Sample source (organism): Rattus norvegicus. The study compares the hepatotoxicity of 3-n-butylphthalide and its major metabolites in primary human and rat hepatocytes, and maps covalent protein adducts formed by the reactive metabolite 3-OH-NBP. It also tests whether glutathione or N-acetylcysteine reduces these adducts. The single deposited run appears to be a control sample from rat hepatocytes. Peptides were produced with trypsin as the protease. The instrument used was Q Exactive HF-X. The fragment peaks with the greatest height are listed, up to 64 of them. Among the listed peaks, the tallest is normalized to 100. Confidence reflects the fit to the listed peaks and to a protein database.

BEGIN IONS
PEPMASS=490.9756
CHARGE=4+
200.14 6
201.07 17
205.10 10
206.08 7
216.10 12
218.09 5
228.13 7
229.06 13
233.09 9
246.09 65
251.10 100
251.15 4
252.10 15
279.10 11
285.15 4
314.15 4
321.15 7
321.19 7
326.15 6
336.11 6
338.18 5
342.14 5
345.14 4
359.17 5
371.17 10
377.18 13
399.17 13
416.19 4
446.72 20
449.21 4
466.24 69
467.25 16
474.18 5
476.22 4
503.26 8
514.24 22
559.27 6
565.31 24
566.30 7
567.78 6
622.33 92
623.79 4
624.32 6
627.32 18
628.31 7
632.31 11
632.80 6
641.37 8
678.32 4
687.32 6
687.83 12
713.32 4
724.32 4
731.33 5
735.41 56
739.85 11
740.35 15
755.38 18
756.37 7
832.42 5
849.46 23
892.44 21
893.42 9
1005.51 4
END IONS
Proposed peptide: DYGFSQEEIHQLHSDR (prob. 99%)
Calculated monoisotopic mass: 1959.8711 Da; Precursor error: +1.1 ppm; Protein: Alpha-methylacyl-CoA racemase (Amacr, P70473); Position in protein: 356-371; Protein's organism: Rattus norvegicus; Measured neutral mass: 1959.873 Da
Identified fragments: 377.18 is y(3); 514.24 is y(4); 627.32 is y(5); 755.38 is y(6); 892.44 is y(7); 446.72 is y(7)^2; 1005.51 is y(8); 503.26 is y(8)^2; 567.78 is y(9)^2; 632.31 is y(10)^2; 739.85 is y(12)^2; 279.10 is b(2); 724.32 is b(12)^2; 359.17 is y(3)-H2O; 559.27 is y(9)-NH3^2; 623.79 is y(10)-NH3^2; 687.32 is y(11)-H2O^2; 687.83 is y(11)-NH3^2; 731.33 is y(12)-NH3^2; 251.10 is a(2); 338.18 is int LHS; 345.14 is int SQE; 466.24 is int QLHS; 474.18 is int SQEE; 740.35 is y(12)^2 iso1